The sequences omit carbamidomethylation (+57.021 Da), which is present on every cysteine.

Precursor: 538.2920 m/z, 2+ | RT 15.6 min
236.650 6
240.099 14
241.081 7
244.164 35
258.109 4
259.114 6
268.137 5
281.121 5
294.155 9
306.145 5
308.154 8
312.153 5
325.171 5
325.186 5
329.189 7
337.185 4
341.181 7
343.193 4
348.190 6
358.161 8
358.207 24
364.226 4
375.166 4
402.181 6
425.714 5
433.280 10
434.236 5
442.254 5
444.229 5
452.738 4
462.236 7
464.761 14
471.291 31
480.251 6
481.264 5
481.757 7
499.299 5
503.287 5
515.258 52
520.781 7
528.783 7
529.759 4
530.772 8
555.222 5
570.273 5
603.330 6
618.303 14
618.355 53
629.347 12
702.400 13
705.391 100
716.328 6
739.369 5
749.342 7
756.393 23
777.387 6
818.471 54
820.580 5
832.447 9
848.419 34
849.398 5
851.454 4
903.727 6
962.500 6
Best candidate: EQLSFINPK - 0.99
Modifications: none
Calculated monoisotopic mass: 1074.5710 Da
Mass error: -1.4 ppm
Matched intensity: 48%
Bonds covered: 6 of 8
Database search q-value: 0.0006
Organism: Saccharomyces cerevisiae
Observed mass: 1074.569 Da
Ions assigned: y2+ (244.164); y3+ (358.207); y4+ (471.291); y5+ (618.355); y6+ (705.391); y7+ (818.471); b2+ (258.109); y3-NH3+ (341.181); y8-H2O++ (464.761); b2-H2O+ (240.099); b2-NH3+ (241.081); a3+ (343.193); int. INP (325.186); int. LSF (348.190); int. SFIN (462.236)

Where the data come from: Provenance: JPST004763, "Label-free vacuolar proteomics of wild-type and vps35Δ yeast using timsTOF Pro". The sample originates from Saccharomyces cerevisiae. Recorded for this sample: strain: BY4741; material: isolated vacuoles; genotype: vps35 deletion; time: stationary phase. Enzymatic digestion was performed using trypsin. Instrument = timsTOF Pro.